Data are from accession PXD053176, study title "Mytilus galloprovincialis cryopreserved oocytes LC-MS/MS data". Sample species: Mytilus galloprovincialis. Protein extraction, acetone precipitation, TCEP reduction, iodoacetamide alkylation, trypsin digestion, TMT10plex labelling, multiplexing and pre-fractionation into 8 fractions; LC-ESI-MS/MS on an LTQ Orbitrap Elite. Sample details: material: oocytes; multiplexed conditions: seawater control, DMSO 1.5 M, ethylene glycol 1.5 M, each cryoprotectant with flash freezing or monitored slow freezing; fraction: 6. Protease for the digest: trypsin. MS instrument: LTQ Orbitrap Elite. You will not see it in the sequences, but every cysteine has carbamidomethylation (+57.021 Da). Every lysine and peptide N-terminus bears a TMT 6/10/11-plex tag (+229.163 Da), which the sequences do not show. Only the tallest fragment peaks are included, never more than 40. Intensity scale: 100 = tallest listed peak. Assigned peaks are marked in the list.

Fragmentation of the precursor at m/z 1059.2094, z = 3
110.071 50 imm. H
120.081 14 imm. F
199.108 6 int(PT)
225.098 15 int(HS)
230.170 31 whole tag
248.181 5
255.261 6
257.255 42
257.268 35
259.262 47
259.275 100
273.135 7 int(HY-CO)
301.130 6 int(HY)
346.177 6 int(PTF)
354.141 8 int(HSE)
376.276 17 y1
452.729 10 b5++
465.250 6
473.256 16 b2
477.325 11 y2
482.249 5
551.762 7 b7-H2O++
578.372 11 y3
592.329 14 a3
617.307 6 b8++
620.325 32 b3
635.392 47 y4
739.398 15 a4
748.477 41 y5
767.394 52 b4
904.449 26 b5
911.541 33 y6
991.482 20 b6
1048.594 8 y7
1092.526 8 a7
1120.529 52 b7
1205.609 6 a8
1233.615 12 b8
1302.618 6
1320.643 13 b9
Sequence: ENFFHSEISPTFFVESHYIGTTK (confidence 0.99)
Modified residues: only the fixed ones | Precursor error: -0.1 ppm | Backbone bonds with an ion: 15 of 22 | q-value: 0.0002 | Taxon: Mytilus galloprovincialis | Neutral mass: 3174.606 Da